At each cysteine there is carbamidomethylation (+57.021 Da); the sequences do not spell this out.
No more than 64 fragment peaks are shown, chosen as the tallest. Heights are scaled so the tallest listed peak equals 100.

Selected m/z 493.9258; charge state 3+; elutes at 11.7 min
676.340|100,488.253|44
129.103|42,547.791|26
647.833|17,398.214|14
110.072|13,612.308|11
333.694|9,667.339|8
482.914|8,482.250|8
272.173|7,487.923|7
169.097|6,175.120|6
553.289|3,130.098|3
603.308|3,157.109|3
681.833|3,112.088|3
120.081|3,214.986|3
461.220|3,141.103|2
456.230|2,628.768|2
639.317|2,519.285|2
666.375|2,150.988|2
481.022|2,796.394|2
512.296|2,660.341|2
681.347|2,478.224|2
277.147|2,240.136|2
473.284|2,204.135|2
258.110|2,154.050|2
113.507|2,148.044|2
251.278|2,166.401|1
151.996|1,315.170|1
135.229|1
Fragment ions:
110.07: imm. H
112.09: imm. R-NH3
157.11: y1-H2O
169.10: b2-NH3
175.12: y1
240.14: b3-NH3
258.11: internal GAE
272.17: y2
333.69: y5++
398.21: y6++
487.92: parent-H2O+++
488.25: parent-NH3+++
512.30: y4-NH3
519.29: y8++
547.79: y9++
603.31: y10-H2O++
612.31: y10++
639.32: y11-NH3++
647.83: y11++
666.38: y5
667.34: b7-H2O
676.34: y12++
796.39: b8-H2O
Proposed sequence: KGAEGIEEHTRPR
ID confidence: 99%
Alternative assignments: nothing close
Mods: none; Elemental formula: C61H102N22O21; Theoretical neutral mass: 1478.7590 Da; Precursor mass error: -2.3 ppm; Protein match: Probable helicase senataxin (SETX, Q7Z333); Location: 1133-1145; Species: Homo sapiens; Measured neutral mass: 1478.756 Da

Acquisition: Source species: Homo sapiens. Experimental condition: treatment: SP1 motif DNA; method: label-free. The proteins had been digested by trypsin. Precursor fragmentation: HCD.